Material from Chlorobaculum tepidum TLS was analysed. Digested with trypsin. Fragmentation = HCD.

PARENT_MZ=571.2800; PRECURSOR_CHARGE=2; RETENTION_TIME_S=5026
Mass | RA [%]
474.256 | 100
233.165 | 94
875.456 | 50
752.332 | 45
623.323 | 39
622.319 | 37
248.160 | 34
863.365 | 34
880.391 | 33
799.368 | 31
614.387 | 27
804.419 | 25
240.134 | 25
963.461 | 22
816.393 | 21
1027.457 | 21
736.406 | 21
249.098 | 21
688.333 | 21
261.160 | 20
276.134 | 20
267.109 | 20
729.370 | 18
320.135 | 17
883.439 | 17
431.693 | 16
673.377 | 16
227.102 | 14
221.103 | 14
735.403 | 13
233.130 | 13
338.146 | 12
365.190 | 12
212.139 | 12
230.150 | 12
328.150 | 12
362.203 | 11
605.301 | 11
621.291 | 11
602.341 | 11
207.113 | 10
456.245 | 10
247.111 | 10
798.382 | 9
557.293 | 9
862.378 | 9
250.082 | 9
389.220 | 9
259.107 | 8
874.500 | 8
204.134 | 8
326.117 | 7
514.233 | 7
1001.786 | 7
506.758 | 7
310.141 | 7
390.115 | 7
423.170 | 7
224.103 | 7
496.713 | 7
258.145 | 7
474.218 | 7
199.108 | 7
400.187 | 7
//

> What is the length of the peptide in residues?
Its length is 10 residues.

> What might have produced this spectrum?
- EHAMAWAVAR: 0.90

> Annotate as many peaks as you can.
[(875.456, "y8"), (804.419, "y7"), (249.098, "b2-H2O"), (267.109, "b2"), (320.135, "b3-H2O"), (673.377, "y6"), (338.146, "b3"), (602.341, "y5"), (506.758, "y9^2")]
Probably co-isolated: IFQM[Oxidation]MPETK (2+, m/z 570.77): y2 248.160, b2 261.160, b3 389.220, y4 474.256, y5 605.301, y6 752.332, y7 880.391, y8 1027.457